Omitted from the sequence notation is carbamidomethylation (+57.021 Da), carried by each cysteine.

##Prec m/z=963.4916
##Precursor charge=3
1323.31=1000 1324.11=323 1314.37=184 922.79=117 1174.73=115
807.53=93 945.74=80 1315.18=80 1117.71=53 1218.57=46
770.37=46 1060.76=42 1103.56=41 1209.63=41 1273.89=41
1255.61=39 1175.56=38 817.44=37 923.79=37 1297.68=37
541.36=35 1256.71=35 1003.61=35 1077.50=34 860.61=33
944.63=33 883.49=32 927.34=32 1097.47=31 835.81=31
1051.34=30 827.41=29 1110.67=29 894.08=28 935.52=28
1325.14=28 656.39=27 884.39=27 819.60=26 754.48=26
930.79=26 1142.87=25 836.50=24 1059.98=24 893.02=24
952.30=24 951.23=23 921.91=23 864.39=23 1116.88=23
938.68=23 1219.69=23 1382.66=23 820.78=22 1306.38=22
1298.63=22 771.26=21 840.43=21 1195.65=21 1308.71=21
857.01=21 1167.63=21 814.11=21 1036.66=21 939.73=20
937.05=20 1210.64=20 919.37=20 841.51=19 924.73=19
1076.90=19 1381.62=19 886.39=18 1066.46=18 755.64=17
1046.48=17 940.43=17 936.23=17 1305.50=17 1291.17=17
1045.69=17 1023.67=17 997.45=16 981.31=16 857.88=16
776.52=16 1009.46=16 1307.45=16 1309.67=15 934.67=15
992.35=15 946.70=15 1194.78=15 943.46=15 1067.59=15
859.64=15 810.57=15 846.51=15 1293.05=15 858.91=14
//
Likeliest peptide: AIEPIKDDEVVLGQYDGYLNDPTVPK
Probability correct: 99%
Elemental formula: C130H202N30O44
Theoretical neutral mass: 2887.4491 Da
Precursor mass error: +1.3 ppm
Share of listed intensity explained: 41%
Bond coverage: 10 of 25
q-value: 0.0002
Source protein: Glucose-6-phosphate 1-dehydrogenase (KP509_22G049900, A0A8T2S4Z9)
Organism: Ceratopteris richardii
Ions assigned: y5 541.36 | y6 +D 656.39 | y7 +N 770.37 | y8 +L 883.49 | y10 +GY 1103.56 | y11 +D 1218.57 | y15²⁺ 840.43 | b11 1209.63 | b14²⁺ +LGQ 754.48 | b17²⁺ +YDG 921.91 | b19²⁺ +YL 1059.98 | b21²⁺ +ND 1174.73 | b24²⁺ +PTV 1323.31 | b8-H2O 864.39 | b24-H2O²⁺ 1314.37 | y7 M+1 771.26 | b11 M+1 1210.64 | y11 M+1 1219.69

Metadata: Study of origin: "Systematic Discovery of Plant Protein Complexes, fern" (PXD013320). The sample was prepared from Ceratopteris richardii. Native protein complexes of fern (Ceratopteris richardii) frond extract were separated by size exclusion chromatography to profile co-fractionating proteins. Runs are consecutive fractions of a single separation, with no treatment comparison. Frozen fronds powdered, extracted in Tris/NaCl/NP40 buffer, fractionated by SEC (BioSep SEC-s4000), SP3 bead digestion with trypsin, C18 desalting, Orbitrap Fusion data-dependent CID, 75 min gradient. Recorded for this sample: run type: fraction series; material: frond extract; extract: native extract, size exclusion chromatography. The protease used was trypsin. The instrument used was Orbitrap Fusion. Fragment tolerance: 0.5 m/z.